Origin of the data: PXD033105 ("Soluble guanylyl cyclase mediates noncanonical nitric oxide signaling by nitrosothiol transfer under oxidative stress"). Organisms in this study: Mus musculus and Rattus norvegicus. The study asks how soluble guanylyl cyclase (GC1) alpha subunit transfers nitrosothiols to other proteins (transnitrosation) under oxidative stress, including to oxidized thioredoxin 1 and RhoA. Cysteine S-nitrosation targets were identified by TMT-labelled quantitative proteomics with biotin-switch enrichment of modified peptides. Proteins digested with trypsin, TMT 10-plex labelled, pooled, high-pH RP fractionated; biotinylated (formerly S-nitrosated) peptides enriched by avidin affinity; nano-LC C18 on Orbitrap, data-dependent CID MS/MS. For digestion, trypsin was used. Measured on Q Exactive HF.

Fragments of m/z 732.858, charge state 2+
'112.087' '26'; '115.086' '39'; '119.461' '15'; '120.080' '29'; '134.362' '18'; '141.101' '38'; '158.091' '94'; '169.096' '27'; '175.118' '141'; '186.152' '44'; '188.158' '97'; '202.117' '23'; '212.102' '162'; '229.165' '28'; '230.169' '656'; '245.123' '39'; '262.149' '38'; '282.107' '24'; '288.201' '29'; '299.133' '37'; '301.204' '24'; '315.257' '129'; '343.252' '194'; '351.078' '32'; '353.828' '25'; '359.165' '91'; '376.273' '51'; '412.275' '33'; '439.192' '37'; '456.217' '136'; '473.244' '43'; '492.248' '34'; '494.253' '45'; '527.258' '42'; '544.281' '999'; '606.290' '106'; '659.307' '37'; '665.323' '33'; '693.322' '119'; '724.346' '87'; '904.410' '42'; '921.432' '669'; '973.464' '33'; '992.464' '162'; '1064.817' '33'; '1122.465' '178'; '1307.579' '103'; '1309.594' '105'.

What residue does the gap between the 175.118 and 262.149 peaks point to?
With a residue mass of 87.032, serine (S) matches the gap of 87.031.

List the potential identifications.
(+229.16)-IC(+45.99)NSLDAPNSR (prob. 0.99)

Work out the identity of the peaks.
544.281 = y5+, 921.432 = b6+, 230.169 = tag ion, 343.252 = b1+, 1122.465 = y10+, 212.102 = internal-PN, 992.464 = b7+, 175.118 = y1+, 456.217 = y4-NH3+, 315.257 = a1+, 693.322 = b4+, 606.290 = b3+, 158.091 = y1-NH3+, 359.165 = y3-NH3+, 724.346 = p-NH3++, 473.244 = y4+, 527.258 = y5-NH3+, 904.410 = b6-NH3+, 245.123 = y2-NH3+, 262.149 = y2+, 141.101 = internal-AP-CO, 299.133 = internal-PNS, 659.307 = y6+, 492.248 = b2+, 973.464 = y9+, 665.323 = a4+, 351.078 = internal-C(+45.99)NS, 169.096 = internal-AP, 112.087 = imm(R-NH3)

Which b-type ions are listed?
b1, b2, b3, b4, b6 and b7.

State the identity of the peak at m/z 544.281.
You are looking at y5+ at m/z 544.281, which corresponds to the last 5 residues (APNSR), charge 1+.

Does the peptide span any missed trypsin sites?
The peptide contains none.